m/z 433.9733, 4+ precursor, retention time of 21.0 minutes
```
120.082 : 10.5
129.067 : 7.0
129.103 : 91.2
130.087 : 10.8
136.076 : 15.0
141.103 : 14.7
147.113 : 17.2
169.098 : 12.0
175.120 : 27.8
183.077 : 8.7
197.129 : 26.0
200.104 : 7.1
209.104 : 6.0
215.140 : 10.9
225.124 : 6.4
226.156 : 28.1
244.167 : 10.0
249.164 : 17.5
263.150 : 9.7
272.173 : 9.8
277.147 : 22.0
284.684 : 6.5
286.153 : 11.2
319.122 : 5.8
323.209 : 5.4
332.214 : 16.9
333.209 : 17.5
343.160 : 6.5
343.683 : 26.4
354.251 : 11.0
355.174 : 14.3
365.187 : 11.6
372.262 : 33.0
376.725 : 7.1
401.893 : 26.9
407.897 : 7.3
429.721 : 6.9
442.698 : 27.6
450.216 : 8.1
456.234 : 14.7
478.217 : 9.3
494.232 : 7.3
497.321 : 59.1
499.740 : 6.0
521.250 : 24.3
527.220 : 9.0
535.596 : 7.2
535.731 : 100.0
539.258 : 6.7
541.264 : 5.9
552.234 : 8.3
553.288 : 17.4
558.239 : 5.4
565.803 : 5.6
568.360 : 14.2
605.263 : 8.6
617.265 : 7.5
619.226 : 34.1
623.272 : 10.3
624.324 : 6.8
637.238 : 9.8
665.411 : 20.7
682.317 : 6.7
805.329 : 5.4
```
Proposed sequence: RPRDEDDADYKPKK (99%)
Formula: C73H117N23O26 | Mass error: +5.8 ppm | Matched intensity: 35% | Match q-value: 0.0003 | Organism: Homo sapiens
Ion assignments:
ion	m/z
y1-H2O	129.103
y1-NH3	130.087
Y immonium	136.076
y1	147.113
b4²⁺	263.150
y5²⁺	332.214
y3-H2O	354.251
y3	372.262
b7²⁺	442.698
b8²⁺	478.217
b9-NH3²⁺	527.220
b9²⁺	535.731
b10²⁺	617.265

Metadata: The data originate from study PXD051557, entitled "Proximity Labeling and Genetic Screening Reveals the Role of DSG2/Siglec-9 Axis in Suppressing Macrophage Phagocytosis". Material from Homo sapiens was analysed. The sample: strain: A375 melanoma cell line; material: cells; extract: streptavidin enrichment of biotinylated proteins. For digestion, trypsin was used. Recorded with HCD fragmentation (instrument: Q Exactive).